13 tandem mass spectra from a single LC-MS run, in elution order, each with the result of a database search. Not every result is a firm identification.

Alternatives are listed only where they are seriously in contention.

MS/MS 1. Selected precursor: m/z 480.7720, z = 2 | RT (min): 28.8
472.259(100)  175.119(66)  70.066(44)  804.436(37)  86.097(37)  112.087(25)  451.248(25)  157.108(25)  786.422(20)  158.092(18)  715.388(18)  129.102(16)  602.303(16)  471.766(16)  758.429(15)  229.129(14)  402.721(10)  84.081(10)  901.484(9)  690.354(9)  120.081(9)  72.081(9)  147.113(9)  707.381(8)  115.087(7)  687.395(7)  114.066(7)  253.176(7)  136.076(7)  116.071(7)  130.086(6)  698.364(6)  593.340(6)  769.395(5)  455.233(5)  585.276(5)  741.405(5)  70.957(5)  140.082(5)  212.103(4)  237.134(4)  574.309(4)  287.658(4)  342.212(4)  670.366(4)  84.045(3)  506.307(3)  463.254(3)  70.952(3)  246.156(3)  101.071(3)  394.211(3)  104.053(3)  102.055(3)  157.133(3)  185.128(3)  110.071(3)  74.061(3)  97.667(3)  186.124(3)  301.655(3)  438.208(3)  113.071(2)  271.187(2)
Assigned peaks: immonium P = 70.07 | immonium L/I = 86.10 | immonium R-NH3 = 112.09 | immonium F = 120.08 | y1-H2O = 157.11 | int LA-CO = 157.13 | y1-NH3 = 158.09 | y1 = 175.12 | int LA = 185.13 | int PN = 212.10 | y2-NH3 = 229.13 | b2-NH3 = 237.13 | y2 = 246.16 | b5(2+) = 301.66 | y3-NH3 = 342.21 | y7-NH3(2+) = 394.21 | y7(2+) = 402.72 | b4-NH3 = 438.21 | b4 = 455.23 | prec-H2O(2+) = 471.77 | prec-NH3(2+) = 472.26 | y4 = 506.31 | a5 = 574.31 | b5-NH3 = 585.28 | y5 = 593.34 | b5 = 602.30 | a6 = 687.40 | y6-NH3 = 690.35 | b6-NH3 = 698.36 | y6 = 707.38 | b6 = 715.39 | a7 = 758.43 | b7-NH3 = 769.40 | b7 = 786.42 | y7 = 804.44
Peptide call: RPNSFLAR
Confidence: 99%

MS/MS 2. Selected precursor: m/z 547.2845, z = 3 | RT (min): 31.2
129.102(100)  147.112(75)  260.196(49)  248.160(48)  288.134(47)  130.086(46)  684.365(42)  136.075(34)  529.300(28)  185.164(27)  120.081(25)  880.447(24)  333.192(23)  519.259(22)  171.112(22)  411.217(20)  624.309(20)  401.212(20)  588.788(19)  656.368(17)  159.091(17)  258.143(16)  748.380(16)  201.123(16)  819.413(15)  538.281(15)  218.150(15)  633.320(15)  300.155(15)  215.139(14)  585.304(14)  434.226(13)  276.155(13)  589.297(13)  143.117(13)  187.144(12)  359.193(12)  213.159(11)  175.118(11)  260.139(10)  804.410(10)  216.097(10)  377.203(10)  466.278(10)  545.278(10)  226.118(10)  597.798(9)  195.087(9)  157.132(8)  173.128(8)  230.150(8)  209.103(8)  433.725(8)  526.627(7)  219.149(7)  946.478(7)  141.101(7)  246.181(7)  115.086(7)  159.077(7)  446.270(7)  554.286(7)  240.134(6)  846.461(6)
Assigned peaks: y1-H2O = 129.10 | y1-NH3 = 130.09 | y1 = 147.11 | int AGS = 216.10 | y2-H2O = 258.14 | y2 = 276.16 | int EAV = 300.16 | y9-H2O(2+) = 401.21 | b7(2+) = 411.22 | b11-H2O(2+) = 545.28 | b11(2+) = 554.29 | b5 = 585.30 | b12-H2O(2+) = 588.79 | b12(2+) = 597.80 | b13-H2O(2+) = 624.31 | b13(2+) = 633.32 | a6 = 656.37 | b6 = 684.37 | y8 = 748.38 | b7-NH3 = 804.41 | y9 = 819.41
Peptide call: RIDEAVHAGSASAVEK
Confidence: 99%

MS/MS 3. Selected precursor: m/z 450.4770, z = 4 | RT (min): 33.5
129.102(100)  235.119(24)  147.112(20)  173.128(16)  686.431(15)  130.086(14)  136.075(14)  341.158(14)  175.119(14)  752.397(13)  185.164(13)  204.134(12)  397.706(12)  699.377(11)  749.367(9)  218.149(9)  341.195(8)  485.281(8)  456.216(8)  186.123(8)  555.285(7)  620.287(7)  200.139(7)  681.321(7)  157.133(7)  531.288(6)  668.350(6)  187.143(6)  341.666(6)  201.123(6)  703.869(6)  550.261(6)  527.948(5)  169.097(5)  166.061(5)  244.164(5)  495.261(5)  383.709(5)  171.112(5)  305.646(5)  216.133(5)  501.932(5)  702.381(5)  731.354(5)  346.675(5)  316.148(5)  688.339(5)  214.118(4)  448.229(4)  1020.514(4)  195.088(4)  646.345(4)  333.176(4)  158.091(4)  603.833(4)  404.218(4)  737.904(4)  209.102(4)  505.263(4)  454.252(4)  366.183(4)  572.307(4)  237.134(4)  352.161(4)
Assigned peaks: y1-H2O = 129.10 | y1-NH3 = 130.09 | y1 = 147.11 | y2-H2O = 200.14 | y2-NH3 = 201.12 | y2 = 218.15 | b6(2+) = 305.65 | y3-NH3 = 316.15 | y3 = 333.18 | b8(2+) = 397.71 | y4 = 404.22 | b9(2+) = 454.25 | y5 = 505.26 | y6 = 620.29 | b7 = 681.32
Peptide call: RMGHAGALISGGADTADAK
Confidence: 99%
Likely co-fragmented peptide: SKPHVNIGTIGHVDHGK, 4+, precursor 449.74. Ions: y2 = 204.13 | b2 = 216.13 | y3 = 341.20 | y4 = 456.22 | y5 = 555.29 | y7 = 749.37 | y10 = 1020.51

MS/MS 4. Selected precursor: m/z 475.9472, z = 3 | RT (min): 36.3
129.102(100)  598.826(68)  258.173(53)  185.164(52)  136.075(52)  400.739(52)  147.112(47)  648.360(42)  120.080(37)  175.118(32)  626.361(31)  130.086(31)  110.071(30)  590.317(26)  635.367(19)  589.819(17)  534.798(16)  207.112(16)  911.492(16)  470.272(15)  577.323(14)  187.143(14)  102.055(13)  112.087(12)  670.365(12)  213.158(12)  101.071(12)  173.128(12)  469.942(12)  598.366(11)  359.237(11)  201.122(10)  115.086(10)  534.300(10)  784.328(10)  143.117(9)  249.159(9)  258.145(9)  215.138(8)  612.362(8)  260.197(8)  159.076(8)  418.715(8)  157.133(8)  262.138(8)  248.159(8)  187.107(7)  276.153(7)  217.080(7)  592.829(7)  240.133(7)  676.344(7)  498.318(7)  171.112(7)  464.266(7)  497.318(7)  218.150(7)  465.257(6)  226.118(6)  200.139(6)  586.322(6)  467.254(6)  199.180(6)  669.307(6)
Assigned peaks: immonium Q = 101.07 | immonium E = 102.06 | immonium R-NH3 = 112.09 | int IG-CO = 143.12 | int IG = 171.11 | y1 = 175.12 | a2 = 185.16 | b2 = 213.16 | b4(2+) = 249.16 | y4(2+) = 258.17 | y3 = 359.24 | y7(2+) = 400.74 | y8(2+) = 465.26 | prec-H2O(3+) = 469.94 | prec-NH3(3+) = 470.27 | b4 = 497.32 | y4-NH3 = 498.32 | b9(2+) = 534.30 | y9-NH3(2+) = 534.80 | a5 = 598.37 | y10-NH3(2+) = 598.83 | y5-H2O = 612.36 | b5 = 626.36 | y11-NH3(2+) = 648.36 | y6-NH3 = 670.37 | b8 = 911.49
Peptide call: LVQREIGDRLAR
Confidence: 99%

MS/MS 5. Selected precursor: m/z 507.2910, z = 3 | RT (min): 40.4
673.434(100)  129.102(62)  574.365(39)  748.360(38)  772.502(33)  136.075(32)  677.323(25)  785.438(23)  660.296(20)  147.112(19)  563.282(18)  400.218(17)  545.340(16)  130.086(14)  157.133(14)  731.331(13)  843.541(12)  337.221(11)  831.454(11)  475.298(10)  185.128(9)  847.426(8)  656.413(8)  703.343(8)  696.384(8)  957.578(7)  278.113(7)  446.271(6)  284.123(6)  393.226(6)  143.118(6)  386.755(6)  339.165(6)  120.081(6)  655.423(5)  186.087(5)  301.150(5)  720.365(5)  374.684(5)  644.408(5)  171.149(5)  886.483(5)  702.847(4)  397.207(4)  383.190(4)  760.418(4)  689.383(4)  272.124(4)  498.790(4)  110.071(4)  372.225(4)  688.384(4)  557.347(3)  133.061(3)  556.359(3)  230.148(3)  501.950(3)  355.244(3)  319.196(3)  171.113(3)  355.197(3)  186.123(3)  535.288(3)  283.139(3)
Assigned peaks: y1-H2O = 129.10 | y1-NH3 = 130.09 | immonium Y = 136.08 | int AV-CO = 143.12 | y1 = 147.11 | int AV = 171.11 | int NA = 186.09 | b2 = 186.12 | int GDV = 272.12 | int YN = 278.11 | b3-H2O = 283.14 | b3-NH3 = 284.12 | b3 = 301.15 | y3 = 319.20 | y6(2+) = 337.22 | b6(2+) = 339.17 | int VVR = 355.24 | a4 = 372.23 | b7(2+) = 374.68 | b4-NH3 = 383.19 | y7(2+) = 386.76 | b4 = 400.22 | y4 = 475.30 | a5 = 535.29 | y5-H2O = 556.36 | b5 = 563.28 | y5 = 574.37 | y6-H2O = 655.42 | y6-NH3 = 656.41 | b6-NH3 = 660.30 | y6 = 673.43 | b6 = 677.32 | y13(2+) = 696.38 | a7 = 720.37 | b7-NH3 = 731.33 | b7 = 748.36 | y7 = 772.50 | y8 = 843.54 | b8 = 847.43 | y9 = 957.58
Peptide call: KGDVYNAVVVRTAK
Confidence: 99%

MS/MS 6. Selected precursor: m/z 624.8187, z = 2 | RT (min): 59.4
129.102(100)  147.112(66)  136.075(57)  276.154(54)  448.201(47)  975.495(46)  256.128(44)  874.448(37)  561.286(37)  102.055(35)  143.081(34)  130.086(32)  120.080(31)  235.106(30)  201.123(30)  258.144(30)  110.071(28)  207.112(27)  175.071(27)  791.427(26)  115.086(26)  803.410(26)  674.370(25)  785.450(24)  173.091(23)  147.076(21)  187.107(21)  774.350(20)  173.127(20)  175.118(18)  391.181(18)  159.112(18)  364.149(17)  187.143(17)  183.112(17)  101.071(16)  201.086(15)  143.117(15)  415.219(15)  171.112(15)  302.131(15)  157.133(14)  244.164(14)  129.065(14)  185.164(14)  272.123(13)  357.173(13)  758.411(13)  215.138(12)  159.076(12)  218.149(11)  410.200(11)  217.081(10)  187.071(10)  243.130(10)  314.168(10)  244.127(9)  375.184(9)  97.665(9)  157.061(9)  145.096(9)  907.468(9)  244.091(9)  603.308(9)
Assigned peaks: immonium E = 102.06 | y1-H2O = 129.10 | y1-NH3 = 130.09 | a2 = 147.08 | y1 = 147.11 | b2-H2O = 157.06 | b2 = 175.07 | b3-H2O = 256.13 | y2-H2O = 258.14 | y2 = 276.15 | int TAE = 302.13 | int AEI = 314.17 | b4-H2O = 357.17 | b4 = 375.18 | y3 = 391.18 | int TAEI = 415.22 | y4 = 448.20 | y5 = 561.29 | y6 = 674.37 | y7 = 803.41 | y8 = 874.45 | y9 = 975.50
Peptide call: SSVTAEIIGDEK
Confidence: 99%

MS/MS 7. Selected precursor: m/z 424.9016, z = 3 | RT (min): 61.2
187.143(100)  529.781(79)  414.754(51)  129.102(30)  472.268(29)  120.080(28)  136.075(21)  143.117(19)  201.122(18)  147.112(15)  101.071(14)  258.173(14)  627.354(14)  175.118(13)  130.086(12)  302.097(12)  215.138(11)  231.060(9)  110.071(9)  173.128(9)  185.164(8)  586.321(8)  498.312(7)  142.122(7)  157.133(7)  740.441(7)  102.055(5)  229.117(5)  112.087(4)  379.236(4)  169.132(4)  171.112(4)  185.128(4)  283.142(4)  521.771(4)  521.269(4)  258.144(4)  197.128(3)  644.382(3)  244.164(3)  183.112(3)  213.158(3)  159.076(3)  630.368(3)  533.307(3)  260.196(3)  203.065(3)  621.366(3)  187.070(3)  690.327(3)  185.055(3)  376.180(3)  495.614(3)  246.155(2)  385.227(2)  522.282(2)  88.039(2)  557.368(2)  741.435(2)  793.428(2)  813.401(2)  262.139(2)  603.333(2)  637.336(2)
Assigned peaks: immonium D = 88.04 | immonium E = 102.06 | immonium R-NH3 = 112.09 | int AL-CO = 157.13 | int DA-CO = 159.08 | y1 = 175.12 | int AL = 185.13 | int DA = 187.07 | a2 = 187.14 | b2-H2O = 197.13 | int ID-CO = 201.12 | int DD-CO = 203.07 | b2 = 215.14 | int ID = 229.12 | int DD = 231.06 | y2 = 246.16 | y4(2+) = 258.17 | int DDA = 302.10 | y6(2+) = 379.24 | y3-NH3 = 385.23 | y7(2+) = 414.75 | y8(2+) = 472.27 | y4-NH3 = 498.31 | y9-NH3(2+) = 521.27 | y9-NH3(2+)+i = 521.77 | y9(2+) = 529.78 | y10(2+) = 586.32 | y5-NH3 = 627.35 | y5 = 644.38 | y6-NH3 = 740.44
Peptide call: TIDDALELRAR
Confidence: 99%

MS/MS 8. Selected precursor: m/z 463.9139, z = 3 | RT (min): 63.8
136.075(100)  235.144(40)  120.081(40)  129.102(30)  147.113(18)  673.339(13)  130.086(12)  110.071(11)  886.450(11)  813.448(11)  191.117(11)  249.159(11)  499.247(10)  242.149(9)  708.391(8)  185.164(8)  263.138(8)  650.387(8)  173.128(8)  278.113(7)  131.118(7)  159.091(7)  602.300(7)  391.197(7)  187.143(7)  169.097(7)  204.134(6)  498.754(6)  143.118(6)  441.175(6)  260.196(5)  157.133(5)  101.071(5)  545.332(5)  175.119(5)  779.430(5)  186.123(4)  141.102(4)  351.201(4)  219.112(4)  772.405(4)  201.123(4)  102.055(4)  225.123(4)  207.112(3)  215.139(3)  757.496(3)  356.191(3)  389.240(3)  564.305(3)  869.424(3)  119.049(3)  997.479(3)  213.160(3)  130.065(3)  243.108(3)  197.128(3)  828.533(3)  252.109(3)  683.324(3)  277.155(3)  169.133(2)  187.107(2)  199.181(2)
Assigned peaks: immonium Q = 101.07 | immonium H = 110.07 | immonium F = 120.08 | y1-H2O = 129.10 | y1-NH3 = 130.09 | immonium Y = 136.08 | y1 = 147.11 | int VI-CO = 185.16 | y2-H2O = 186.12 | y2-NH3 = 187.11 | y2 = 204.13 | int VI = 213.16 | a2 = 235.14 | int IQ = 242.15 | int QN = 243.11 | int HN = 252.11 | b2 = 263.14 | y3 = 351.20 | int IQN = 356.19 | y9-NH3(2+) = 499.25 | y10(2+) = 564.31 | y5 = 602.30 | y6 = 673.34 | y7 = 772.41 | y8-NH3 = 869.42 | y8 = 886.45 | y9-NH3 = 997.48
Peptide call: YVIQNVAHNFGK
Confidence: 99%

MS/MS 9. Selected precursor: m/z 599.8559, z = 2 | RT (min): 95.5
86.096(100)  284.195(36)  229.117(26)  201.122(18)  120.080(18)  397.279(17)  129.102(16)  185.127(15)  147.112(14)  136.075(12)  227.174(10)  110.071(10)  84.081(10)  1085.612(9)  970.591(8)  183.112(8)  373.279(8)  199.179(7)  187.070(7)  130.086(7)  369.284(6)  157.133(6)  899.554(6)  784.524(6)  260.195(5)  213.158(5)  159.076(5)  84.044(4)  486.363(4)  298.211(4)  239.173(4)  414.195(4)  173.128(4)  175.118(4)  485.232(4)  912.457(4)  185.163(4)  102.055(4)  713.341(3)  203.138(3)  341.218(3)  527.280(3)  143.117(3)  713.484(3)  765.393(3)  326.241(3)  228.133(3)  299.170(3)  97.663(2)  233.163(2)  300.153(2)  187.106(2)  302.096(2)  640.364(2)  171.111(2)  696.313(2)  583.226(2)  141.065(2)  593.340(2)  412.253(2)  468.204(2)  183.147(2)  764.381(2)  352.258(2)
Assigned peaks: immonium K-NH3 = 84.08 | immonium L/I = 86.10 | y1-H2O = 129.10 | y1-NH3 = 130.09 | y1 = 147.11 | int DA-CO = 159.08 | int DA = 187.07 | int II-CO = 199.18 | a2 = 201.12 | int II = 227.17 | int NI = 228.13 | b2 = 229.12 | y2 = 260.20 | int ANI = 299.17 | b3 = 300.15 | int DAD = 302.10 | int NII = 341.22 | y3 = 373.28 | int ANII = 412.25 | int DANI = 414.20 | b5-H2O = 468.20 | y4 = 486.36 | b6-NH3 = 583.23 | b7-NH3 = 696.31 | b7 = 713.34 | y6 = 713.48 | y7 = 784.52 | y8 = 899.55 | y9 = 970.59 | y10 = 1085.61
Peptide call: IDADANIILIK
Confidence: 50%
Other contenders: IDADANLILIK [50%]

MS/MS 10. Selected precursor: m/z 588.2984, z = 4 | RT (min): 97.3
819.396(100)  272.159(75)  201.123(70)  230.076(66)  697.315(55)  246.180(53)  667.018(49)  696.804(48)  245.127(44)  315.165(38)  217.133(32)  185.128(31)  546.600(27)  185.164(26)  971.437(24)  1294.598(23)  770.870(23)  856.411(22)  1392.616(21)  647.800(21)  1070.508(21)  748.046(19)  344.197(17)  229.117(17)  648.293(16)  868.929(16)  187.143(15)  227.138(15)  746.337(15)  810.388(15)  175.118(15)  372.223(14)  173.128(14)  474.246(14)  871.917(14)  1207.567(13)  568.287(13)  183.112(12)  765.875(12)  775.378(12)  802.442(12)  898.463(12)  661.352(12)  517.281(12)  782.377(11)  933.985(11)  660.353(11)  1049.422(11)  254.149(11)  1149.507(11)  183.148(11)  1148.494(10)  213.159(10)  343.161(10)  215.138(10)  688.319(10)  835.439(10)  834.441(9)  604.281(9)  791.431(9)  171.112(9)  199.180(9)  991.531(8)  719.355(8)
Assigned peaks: b3 = 230.08 | y2 = 246.18 | int ISA-H2O = 254.15 | int ISA = 272.16 | a4 = 315.17 | b4 = 343.16 | int VPF = 344.20 | y14(3+) = 546.60 | int PFVSH = 568.29 | y10(2+) = 604.28 | y11(2+) = 647.80 | y6 = 719.36 | y13(2+) = 770.87 | y14-H2O(2+) = 810.39 | y14(2+) = 819.40 | y7 = 856.41 | y15(2+) = 868.93 | y8 = 971.44 | y9 = 1070.51 | y10 = 1207.57 | y11 = 1294.60
Peptide call: GGDISAIVPFVSHVDHTEQDVK
Confidence: 99%

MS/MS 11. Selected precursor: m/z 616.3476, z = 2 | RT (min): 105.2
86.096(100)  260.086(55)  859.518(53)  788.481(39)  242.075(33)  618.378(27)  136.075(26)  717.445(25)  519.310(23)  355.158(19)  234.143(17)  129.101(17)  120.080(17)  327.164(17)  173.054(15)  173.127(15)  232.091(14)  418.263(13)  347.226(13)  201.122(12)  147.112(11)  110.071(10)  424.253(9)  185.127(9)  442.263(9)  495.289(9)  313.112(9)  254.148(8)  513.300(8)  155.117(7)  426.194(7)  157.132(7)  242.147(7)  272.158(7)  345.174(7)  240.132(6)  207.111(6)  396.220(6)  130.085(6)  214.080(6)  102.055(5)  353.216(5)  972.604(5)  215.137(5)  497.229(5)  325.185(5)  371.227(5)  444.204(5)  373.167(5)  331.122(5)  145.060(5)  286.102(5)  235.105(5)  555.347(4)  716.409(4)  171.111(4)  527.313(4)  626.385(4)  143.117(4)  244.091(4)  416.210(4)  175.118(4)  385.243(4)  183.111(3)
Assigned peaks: immonium L/I = 86.10 | y1-H2O = 129.10 | y1-NH3 = 130.09 | int AV-CO = 143.12 | a2 = 145.06 | y1 = 147.11 | int IA-CO = 157.13 | int AV = 171.11 | b2 = 173.05 | int SI-CO = 173.13 | int SI-H2O = 183.11 | int IA = 185.13 | int SI = 201.12 | a3 = 232.09 | y2 = 234.14 | b3-H2O = 242.08 | int AAV = 242.15 | int SIA-H2O = 254.15 | b3 = 260.09 | int SIA = 272.16 | a4 = 345.17 | y3 = 347.23 | b4-H2O = 355.16 | int AVVT = 371.23 | b4 = 373.17 | int VTAL = 385.24 | a5 = 416.21 | y4 = 418.26 | b5-H2O = 426.19 | b5 = 444.20 | b6-H2O = 497.23 | y5 = 519.31 | y6 = 618.38 | y7 = 717.45 | y8 = 788.48 | y9 = 859.52 | y10 = 972.60
Peptide call: DGSIAAVVTALSK
Confidence: 99%

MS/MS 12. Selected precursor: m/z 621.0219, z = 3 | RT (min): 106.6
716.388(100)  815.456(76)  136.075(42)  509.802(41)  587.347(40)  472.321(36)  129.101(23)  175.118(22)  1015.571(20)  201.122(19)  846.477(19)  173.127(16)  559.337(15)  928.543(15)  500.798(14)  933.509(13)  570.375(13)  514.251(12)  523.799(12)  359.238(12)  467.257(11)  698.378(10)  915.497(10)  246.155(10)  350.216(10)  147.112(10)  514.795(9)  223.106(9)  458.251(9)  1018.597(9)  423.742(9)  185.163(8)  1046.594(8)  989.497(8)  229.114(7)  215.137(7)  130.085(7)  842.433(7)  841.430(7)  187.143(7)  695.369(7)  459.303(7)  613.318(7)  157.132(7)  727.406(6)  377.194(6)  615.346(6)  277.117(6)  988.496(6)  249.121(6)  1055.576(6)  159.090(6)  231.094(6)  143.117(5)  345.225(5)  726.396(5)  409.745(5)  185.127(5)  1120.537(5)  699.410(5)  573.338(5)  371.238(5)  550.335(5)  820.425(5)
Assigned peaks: int IA-CO = 157.13 | int SL-CO = 173.13 | y1 = 175.12 | int IA = 185.13 | a2 = 187.14 | int SL = 201.12 | b2 = 215.14 | y2 = 246.16 | int FE-CO = 249.12 | int FE = 277.12 | b6-H2O(2+) = 350.22 | y3 = 359.24 | b3 = 371.24 | b7(2+) = 423.74 | b8-H2O(2+) = 458.25 | b8(2+) = 467.26 | y4 = 472.32 | b9-H2O(2+) = 514.80 | b9(2+) = 523.80 | b10(2+) = 573.34 | y5 = 587.35 | prec-NH3(3+) = 615.35 | b12(2+) = 695.37 | y6-H2O = 698.38 | y6 = 716.39 | y7 = 815.46 | b7 = 846.48 | b8-H2O = 915.50 | y8 = 928.54 | b8 = 933.51 | y9 = 1015.57 | a9 = 1018.60 | b9 = 1046.59
Peptide call: ITRAKFESLVEDLIAR
Confidence: 99%

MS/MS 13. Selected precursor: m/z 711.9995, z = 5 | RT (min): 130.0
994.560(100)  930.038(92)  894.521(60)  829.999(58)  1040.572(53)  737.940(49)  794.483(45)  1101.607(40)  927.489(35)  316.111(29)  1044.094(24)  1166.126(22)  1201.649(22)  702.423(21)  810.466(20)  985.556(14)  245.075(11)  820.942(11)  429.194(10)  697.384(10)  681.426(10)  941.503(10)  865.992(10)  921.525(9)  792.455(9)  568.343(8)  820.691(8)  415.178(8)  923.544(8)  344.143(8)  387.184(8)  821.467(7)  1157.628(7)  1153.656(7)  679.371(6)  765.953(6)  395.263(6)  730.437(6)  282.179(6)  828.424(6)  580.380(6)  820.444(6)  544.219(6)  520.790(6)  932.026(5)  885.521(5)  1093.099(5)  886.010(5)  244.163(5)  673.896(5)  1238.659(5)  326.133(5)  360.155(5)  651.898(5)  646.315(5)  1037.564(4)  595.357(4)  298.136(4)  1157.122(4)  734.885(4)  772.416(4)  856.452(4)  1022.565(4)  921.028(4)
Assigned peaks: int ED = 245.08 | int PLA = 282.18 | int AED = 316.11 | int EDV-H2O = 326.13 | int EDV = 344.14 | int PLAI = 395.26 | int AEDV = 415.18 | int IAED = 429.19 | y10(2+) = 595.36 | y11(2+) = 651.90 | y12(2+) = 702.42 | y13(2+) = 737.94 | y14(2+) = 794.48 | y15(2+) = 830.00 | y16-H2O(2+) = 885.52 | y16-NH3(2+) = 886.01 | y16(2+) = 894.52 | y17-H2O(2+) = 921.03 | y17-NH3(2+) = 921.53 | y17(2+) = 930.04 | y18-H2O(2+) = 985.56 | y18(2+) = 994.56 | y19(2+) = 1044.09 | y20-NH3(2+) = 1093.10 | y20(2+) = 1101.61 | y21-H2O(2+) = 1157.12 | y21-H2O(2+)+i = 1157.63 | y21(2+) = 1166.13 | y22(2+) = 1201.65
Peptide call: VM(+15.99)QSGKPLAIIAEDVEAEALATLVVNRIRGTFK
Confidence: 90%

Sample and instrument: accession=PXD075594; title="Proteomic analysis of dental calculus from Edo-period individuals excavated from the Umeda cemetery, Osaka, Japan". Calculus (<10 mg) decalcified with EDTA (Tryps-IN protocol); EDTA supernatant and washed pellet fractions digested with trypsin and Lys-C, C18 StageTip cleanup; LC-MS/MS on Orbitrap Q Exactive Plus. Experimental condition: organism: Homo sapiens; material: dental calculus (archaeological). For digestion, trypsin was used. MS2 spectra: HCD, acquired on Q Exactive Plus.